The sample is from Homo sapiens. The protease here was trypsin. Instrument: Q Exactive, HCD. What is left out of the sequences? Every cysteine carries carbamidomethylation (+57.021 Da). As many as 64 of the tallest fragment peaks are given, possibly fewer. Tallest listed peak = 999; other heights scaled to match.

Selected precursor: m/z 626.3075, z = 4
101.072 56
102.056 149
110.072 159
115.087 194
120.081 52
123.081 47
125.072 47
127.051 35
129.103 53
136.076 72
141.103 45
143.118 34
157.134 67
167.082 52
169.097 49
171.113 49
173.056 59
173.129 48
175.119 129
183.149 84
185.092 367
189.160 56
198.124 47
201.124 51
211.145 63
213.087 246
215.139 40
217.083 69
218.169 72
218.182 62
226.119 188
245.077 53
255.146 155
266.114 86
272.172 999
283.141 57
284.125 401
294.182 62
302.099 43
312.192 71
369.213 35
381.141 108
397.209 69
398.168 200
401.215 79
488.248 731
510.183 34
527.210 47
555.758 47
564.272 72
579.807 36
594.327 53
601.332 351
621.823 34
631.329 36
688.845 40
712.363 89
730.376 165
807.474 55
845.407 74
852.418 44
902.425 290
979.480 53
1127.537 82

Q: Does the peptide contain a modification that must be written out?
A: Yes, modified as follows: a diglycine remnant of ubiquitin on K8.

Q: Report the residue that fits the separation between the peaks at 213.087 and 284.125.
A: The two peaks differ by 71.038; this matches alanine (A), residue mass 71.037.

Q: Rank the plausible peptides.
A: DPALCQHK(gg)PLTPQGDELSEPR (confident)

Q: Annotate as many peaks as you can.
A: 272.172 = y2; 488.248 = y4; 284.125 = b3; 185.092 = a2; 601.332 = y5; 902.425 = y8; 213.087 = b2; 398.168 = int PQGD; 226.119 = int PQ; 730.376 = y6; 110.072 = Imm-H; 255.146 = y2-NH3; 102.056 = Imm-E; 175.119 = y1; 712.363 = y6-H2O; 266.114 = b3-H2O; 183.149 = int PL-CO; 1127.537 = y10; 401.215 = y3; 845.407 = y7; 564.272 = y10++; 312.192 = int PLT; 397.209 = b4; 217.083 = int SE; 211.145 = int PL; 294.182 = int PLT-H2O; 173.056 = int GD; 283.141 = int PQG; 101.072 = Imm-Q; 245.077 = int DE; 594.327 = int PLTPQG; 201.124 = int LS; 169.097 = int PA; 173.129 = int LS-CO; 527.210 = int PQGDE; 555.758 = y10-NH3++; 198.124 = int PQ-CO; 141.103 = int PA-CO; 302.099 = int GDE; 215.139 = int LT; 369.213 = a4

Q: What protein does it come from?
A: Ubiquitin carboxyl-terminal hydrolase 32 (USP32, Q8NFA0), residues 1316 to 1336.

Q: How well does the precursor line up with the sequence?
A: By calculation the m/z is 626.3065, which means an error of +1.6 ppm.

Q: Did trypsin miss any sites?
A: Missed sites: 0.